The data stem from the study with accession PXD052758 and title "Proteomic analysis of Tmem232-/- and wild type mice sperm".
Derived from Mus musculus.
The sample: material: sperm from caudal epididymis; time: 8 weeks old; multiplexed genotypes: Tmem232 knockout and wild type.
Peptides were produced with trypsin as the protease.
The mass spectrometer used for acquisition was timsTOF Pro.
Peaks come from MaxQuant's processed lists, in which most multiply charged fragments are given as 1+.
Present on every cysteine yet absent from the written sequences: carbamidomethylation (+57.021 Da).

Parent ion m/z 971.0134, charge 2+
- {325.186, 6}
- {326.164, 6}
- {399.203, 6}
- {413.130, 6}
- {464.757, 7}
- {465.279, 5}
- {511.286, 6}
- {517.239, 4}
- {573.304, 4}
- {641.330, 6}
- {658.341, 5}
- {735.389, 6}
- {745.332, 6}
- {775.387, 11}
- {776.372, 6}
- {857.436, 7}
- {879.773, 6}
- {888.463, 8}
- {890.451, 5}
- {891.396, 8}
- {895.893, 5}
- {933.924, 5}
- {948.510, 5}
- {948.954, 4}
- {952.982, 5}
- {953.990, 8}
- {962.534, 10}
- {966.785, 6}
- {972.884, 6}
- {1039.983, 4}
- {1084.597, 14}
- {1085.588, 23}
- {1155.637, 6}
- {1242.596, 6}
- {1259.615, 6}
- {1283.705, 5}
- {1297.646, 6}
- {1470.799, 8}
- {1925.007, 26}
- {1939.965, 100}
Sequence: QTLEVSQAPVIFSHSAAR (90%)
Elemental formula: C85H137N25O27; Monoisotopic mass: 1940.0116 Da; Precursor mass error: +0.3 ppm; Intensity explained: 18%; Bonds covered: 6 of 17
Assigned peaks:
* 775.39 = y7
* 888.46 = y8
* 1084.60 = y10
* 1155.64 = y11
* 1283.71 = y12
* 735.39 = y14²⁺
* 658.34 = b6
* 857.44 = b8
* 325.19 = b3-H2O